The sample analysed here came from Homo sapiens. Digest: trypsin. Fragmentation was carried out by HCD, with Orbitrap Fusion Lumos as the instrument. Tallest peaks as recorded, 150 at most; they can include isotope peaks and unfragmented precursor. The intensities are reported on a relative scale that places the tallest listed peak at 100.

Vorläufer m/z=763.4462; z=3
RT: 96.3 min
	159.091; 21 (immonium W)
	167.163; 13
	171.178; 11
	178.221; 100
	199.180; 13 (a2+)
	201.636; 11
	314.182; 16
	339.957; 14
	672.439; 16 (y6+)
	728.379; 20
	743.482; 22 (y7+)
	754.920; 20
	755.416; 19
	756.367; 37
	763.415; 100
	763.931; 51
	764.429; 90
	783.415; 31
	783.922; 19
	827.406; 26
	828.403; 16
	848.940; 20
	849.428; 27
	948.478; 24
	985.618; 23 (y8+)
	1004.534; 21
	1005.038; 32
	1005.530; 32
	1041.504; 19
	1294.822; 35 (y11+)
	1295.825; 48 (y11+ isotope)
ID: LLNQPNQWPLVK(+114.04)ATIGLIR
Probability: 60%
Alternatives: none of these (40%)